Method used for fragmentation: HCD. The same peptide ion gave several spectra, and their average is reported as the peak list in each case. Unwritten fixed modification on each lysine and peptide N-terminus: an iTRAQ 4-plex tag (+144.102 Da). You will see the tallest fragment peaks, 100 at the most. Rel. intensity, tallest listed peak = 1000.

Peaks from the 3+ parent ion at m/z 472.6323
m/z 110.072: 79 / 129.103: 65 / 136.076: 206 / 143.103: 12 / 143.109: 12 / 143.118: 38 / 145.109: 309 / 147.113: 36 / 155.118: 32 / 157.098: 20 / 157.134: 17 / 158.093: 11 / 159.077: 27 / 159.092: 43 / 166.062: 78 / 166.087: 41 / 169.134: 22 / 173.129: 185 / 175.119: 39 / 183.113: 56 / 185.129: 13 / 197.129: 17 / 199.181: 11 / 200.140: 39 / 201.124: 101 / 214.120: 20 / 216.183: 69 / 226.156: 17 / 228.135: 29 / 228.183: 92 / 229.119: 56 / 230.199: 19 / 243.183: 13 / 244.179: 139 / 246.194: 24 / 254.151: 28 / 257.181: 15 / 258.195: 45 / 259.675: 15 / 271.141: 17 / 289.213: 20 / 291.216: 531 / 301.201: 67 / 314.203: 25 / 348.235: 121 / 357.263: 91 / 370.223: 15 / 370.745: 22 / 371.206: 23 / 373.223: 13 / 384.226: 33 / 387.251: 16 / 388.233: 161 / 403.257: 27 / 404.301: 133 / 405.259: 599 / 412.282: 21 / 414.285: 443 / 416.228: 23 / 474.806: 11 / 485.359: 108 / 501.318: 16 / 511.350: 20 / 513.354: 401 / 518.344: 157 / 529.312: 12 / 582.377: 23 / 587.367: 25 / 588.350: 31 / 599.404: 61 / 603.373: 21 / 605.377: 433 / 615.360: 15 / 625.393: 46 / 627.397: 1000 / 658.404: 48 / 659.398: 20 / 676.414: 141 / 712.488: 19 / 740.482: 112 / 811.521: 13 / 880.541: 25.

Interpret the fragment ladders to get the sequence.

Precursor (3+) at m/z 472.6323: neutral mass 1414.875 Da.

Beginning at water plus a proton (19.018), read the y ions from the C-terminus:
y1 291.216: +272.198 = K(+144.10)
y2 405.259: +114.043 = N
y3 518.344: +113.085 = L/I
y4 605.377: +87.033 = S
y5 676.414: +71.037 = A
From: last y ion; to: whole peptide (MH+); difference: 739.47 = residues not identified by this step

b series, reading in from the N-terminus, initial value a proton (1.007):
b1 244.179: +243.172 = V with the terminal +144.10
b2 357.263: +113.084 = L/I
b3 414.285: +57.022 = G
b4 513.354: +99.069 = V
b5 627.397: +114.043 = N
b6 740.482: +113.085 = L/I
b7 811.521: +71.039 = A

Assigned peptide VLGVNIASLNK, theoretical mass 1414.875 Da. The steps do not tell L from I, so the letters chosen there are not shown by the ladders.

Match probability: 99%
Matched peaks: 627.397 -> b(5); 405.259 -> y(2); 291.216 -> y(1); 414.285 -> b(3); 605.377 -> y(4); 513.354 -> b(4); 145.109 -> whole tag; 173.129 -> internal-SL-CO; 388.233 -> y(2)-NH3; 518.344 -> y(3); 676.414 -> y(5); 244.179 -> b(1); 740.482 -> b(6); 485.359 -> a(4); 201.124 -> internal-SL; 357.263 -> b(2); 216.183 -> a(1); 129.103 -> internal-GV-CO; 599.404 -> a(5); 183.113 -> internal-SL-H2O; 658.404 -> y(5)-H2O; 200.140 -> internal-NI-CO; 384.226 -> internal-LGVN; 588.350 -> y(4)-NH3; 228.135 -> internal-NI; 159.077 -> internal-AS; 587.367 -> y(4)-H2O; 880.541 -> b(8)-H2O; 157.098 -> internal-GV; 214.120 -> internal-VN; 659.398 -> y(5)-H2O M+1; 712.488 -> a(6); 157.134 -> internal-IA-CO; 271.141 -> internal-GVN; 501.318 -> y(3)-NH3; 387.251 -> y(2)-H2O; 259.675 -> y(3)^2; 811.521 -> b(7); 185.129 -> internal-IA